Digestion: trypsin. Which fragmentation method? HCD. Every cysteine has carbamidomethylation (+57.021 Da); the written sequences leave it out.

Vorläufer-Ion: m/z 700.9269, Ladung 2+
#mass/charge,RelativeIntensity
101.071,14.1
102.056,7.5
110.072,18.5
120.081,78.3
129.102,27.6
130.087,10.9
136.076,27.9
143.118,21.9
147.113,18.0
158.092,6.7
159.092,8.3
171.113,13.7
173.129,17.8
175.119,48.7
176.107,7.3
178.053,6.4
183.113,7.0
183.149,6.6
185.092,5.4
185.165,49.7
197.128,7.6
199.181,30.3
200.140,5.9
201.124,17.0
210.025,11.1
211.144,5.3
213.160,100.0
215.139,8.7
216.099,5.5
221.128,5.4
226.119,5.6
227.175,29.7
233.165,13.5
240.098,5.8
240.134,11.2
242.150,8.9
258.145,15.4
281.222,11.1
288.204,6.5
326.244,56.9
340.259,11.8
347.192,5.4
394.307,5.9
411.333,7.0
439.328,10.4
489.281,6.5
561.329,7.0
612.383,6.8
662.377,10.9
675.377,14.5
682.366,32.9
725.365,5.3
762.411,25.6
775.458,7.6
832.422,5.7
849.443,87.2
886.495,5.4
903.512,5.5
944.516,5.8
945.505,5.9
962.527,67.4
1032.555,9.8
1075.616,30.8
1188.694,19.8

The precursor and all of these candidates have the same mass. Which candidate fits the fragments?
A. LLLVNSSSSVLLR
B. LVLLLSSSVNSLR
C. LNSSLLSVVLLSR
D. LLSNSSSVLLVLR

LVLLLSSSVNSLR, choice B.

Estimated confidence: 99%
Annotated peaks: b2 = 213.16 | y8 = 849.44 | y9 = 962.53 | b3 = 326.24 | a2 = 185.17 | y1 = 175.12 | y10 = 1075.62 | internal-LL-CO = 199.18 | internal-LL = 227.18 | y7 = 762.41 | y11 = 1188.69 | internal-LS-CO = 173.13 | internal-LS = 201.12 | y6 = 675.38 | internal-LLL = 340.26 | b4 = 439.33 | a4 = 411.33 | internal-LS-H2O = 183.11 | y1-NH3 = 158.09 | y4 = 489.28 | y2 = 288.20 | y9-NH3 = 945.51 | y9-H2O = 944.52 | y8-NH3 = 832.42